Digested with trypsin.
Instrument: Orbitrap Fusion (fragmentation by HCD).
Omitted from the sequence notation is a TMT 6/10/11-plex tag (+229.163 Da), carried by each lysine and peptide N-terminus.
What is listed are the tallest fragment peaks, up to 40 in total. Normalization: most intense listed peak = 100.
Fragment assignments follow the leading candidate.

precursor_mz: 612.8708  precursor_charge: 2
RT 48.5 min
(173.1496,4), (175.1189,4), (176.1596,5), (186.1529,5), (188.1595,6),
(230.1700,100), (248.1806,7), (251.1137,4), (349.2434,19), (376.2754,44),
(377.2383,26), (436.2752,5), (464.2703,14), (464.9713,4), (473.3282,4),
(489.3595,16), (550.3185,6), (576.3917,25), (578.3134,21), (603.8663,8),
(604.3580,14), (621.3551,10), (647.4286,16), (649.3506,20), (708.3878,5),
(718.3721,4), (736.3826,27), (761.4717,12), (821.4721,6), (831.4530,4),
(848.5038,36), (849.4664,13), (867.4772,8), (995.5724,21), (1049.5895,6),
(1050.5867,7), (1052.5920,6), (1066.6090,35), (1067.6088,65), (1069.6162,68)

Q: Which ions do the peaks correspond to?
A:
  376.28 y1
  489.36 y2
  576.39 y3
  647.43 y4
  761.47 y5
  848.50 y6
  377.24 b1
  464.27 b2
  578.31 b3
  649.35 b4
  736.38 b5
  849.47 b6
  718.37 b5-H2O
  831.45 b6-H2O
  349.24 a1
  436.28 a2
  550.32 a3
  621.36 a4
  708.39 a5
  821.47 a6
  603.87 precursor-H2O++
  604.36 precursor-NH3++
  230.17 whole tag

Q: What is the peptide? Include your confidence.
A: FSNASLK
Confidence: 99%

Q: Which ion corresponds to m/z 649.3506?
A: m/z 649.3506 is due to b4, that is, the first 4 residues (FSNA), charge 1+.

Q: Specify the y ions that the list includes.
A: y1, y2, y3, y4, y5 and y6.

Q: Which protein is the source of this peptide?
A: IGF-II mRNA-binding protein, isoform L (Imp, M9NF14), residues 396 to 402.